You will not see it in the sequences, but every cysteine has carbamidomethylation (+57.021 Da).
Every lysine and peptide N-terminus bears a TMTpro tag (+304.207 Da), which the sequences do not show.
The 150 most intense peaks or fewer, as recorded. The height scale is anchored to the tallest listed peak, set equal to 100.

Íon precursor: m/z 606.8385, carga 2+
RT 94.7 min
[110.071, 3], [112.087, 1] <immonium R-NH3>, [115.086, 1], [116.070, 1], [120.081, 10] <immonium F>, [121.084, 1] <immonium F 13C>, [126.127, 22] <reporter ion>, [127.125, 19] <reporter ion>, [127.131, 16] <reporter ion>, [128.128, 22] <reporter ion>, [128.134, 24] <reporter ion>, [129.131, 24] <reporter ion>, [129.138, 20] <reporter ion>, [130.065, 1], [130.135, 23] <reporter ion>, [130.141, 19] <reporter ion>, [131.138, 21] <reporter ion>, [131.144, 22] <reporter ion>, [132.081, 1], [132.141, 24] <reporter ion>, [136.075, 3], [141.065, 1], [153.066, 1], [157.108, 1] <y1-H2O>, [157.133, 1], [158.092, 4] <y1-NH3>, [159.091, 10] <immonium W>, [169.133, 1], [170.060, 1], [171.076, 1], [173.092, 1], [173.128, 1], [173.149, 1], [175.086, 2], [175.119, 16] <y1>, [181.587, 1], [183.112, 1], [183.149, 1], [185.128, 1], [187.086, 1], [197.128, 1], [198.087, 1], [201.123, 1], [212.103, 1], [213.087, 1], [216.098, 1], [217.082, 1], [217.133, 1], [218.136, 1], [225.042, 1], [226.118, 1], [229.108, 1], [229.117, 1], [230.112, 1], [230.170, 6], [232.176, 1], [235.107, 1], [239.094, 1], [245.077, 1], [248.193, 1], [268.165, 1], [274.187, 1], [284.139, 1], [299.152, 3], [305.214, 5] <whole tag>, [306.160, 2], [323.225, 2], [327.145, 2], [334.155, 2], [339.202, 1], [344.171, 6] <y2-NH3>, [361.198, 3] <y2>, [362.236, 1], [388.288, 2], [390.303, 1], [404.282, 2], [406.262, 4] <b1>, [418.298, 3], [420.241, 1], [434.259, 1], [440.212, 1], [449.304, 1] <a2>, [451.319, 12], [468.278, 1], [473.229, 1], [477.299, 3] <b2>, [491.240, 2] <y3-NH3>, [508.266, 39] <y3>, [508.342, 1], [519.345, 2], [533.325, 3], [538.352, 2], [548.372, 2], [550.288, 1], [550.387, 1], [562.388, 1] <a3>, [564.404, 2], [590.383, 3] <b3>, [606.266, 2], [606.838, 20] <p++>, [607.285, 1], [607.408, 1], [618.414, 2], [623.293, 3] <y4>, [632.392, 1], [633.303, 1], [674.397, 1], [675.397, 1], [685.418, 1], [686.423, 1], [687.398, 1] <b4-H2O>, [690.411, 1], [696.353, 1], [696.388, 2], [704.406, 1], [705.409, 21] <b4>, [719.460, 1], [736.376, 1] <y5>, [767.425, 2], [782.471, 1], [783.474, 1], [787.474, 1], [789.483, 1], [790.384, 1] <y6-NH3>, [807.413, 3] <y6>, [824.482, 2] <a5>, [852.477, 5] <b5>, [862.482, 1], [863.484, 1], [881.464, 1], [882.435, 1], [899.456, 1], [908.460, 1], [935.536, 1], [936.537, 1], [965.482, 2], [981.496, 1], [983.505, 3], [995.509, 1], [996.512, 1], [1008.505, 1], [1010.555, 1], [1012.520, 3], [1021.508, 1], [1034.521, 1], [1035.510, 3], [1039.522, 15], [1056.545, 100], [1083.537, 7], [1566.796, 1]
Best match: TALDFWR (confident, 99%)
Modifications: only the fixed ones
Chemical formula: C51[13C]7H86N12[15N]2O14
Calculated mass: 1211.6623 Da
Precursor mass error: +0.1 ppm
Matched intensity: 63%
Bonds covered: 6 of 6
Protein match: Torsin-1B (Tor1b, Q9ER41)
Measured neutral mass: 1211.662 Da

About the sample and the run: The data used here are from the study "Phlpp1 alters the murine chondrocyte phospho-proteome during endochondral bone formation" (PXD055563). Sample source (organism): Mus musculus. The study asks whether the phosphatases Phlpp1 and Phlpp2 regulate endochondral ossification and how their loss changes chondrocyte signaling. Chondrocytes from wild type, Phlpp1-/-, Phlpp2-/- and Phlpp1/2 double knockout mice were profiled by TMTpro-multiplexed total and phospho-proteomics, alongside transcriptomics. Experimental condition: material: chondrocytes; extract: total protein (unenriched); fraction: 01. enzyme=trypsin. Spectrometer: Orbitrap Fusion Lumos.